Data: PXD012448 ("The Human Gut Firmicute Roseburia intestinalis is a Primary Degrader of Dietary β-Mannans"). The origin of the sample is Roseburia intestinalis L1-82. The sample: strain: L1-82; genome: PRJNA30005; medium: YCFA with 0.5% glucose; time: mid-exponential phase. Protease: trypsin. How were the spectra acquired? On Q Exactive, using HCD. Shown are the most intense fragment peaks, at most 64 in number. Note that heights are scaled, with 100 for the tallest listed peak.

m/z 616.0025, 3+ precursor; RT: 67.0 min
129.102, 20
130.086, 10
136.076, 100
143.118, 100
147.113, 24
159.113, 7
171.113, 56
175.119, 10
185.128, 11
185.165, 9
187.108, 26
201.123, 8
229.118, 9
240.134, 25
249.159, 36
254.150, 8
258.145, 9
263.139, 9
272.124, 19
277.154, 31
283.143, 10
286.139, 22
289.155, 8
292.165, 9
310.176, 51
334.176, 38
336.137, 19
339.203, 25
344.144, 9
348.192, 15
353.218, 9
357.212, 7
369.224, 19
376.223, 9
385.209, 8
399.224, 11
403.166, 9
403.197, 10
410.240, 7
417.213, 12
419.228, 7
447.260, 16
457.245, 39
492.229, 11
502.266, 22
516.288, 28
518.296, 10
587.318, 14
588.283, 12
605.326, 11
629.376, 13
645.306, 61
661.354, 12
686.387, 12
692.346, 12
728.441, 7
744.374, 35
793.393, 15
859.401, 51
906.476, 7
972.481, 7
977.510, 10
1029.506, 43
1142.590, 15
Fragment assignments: 147.113 is y1 +K, 310.176 is y2 +Y, 457.245 is y3 +F, 588.283 is y4 +M, 645.306 is y5 +G, 744.374 is y6 +V, 859.401 is y7 +D, 972.481 is y8 +L, 1029.506 is y9 +G, 1142.590 is y10 +L, 171.113 is b2 +AV, 334.176 is b3 +Y, 447.260 is b4 +L, 518.296 is b5 +A, 605.326 is b6 +S, 129.102 is y1-18, 130.086 is y1-17, 292.165 is y2-18, 587.318 is b6-18, 686.387 is b7-18, 143.118 is a2, 159.113 is int. SV-28, 185.128 is int. LA, 187.108 is int. SV, 201.123 is int. LD-28, 229.118 is int. LD, 240.134 is int. ASV-18, 249.159 is int. YL-28, 258.145 is int. ASV, 263.139 is int. VY, 272.124 is int. DVG, 277.154 is int. YL, 286.139 is int. GLD, 336.137 is int. GMF, 348.192 is int. YLA, 357.212 is int. SVLG, 376.223 is int. VYL, 385.209 is int. GLDV, 399.224 is int. LGLD, 403.166 is int. DVGM, 136.076 is imm(Y)
Likeliest peptide: AVYLASVLGLDVGMFYK - high
Modifications: none | Calculated monoisotopic mass: 1844.9746 Da | Intensity explained: 79% | Backbone bonds with an ion: 15 of 16 | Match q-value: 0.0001 | Neutral mass: 1844.986 Da | Residues whose order the peaks leave open: A1-V2